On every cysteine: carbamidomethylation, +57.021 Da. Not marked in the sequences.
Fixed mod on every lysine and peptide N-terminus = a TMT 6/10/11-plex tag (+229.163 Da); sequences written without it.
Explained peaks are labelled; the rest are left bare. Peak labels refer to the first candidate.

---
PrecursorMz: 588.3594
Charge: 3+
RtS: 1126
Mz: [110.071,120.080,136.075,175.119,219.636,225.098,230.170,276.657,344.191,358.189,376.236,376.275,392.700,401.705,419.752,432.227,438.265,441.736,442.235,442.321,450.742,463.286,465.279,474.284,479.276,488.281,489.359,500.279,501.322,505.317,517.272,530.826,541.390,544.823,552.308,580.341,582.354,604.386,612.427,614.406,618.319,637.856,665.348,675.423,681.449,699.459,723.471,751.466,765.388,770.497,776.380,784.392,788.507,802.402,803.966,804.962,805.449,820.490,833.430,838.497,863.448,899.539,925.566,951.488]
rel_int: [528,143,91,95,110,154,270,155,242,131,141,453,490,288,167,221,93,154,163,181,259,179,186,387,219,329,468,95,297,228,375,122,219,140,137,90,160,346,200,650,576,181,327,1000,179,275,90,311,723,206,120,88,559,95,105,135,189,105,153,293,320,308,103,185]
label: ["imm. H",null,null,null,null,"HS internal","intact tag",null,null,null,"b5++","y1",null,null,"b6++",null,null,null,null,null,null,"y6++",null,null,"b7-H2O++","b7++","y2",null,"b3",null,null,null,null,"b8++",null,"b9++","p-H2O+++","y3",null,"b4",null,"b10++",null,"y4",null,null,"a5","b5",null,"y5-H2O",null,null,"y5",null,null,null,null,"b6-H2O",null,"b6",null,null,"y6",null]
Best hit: SALLHSHLADLK - 90%
Molecular formula: C74[13C]8H137N19[15N]2O21; Source protein: Septin-type G domain-containing protein (CTHT_0011000, G0S0R8); Protein positions: 264-275

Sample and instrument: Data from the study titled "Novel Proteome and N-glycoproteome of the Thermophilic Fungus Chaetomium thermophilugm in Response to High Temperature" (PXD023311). Sample: Thermochaetoides thermophila. Recorded for this sample: strain: CGMCC 3.17990; material: mycelium; medium: CCM medium; time: 3 days growth; temperature: 30, 50 and 55 °C mixed in one TMT set; fraction: 16. Peptides were generated by digestion with trypsin. Which instrument and fragmentation? Q Exactive Plus and HCD.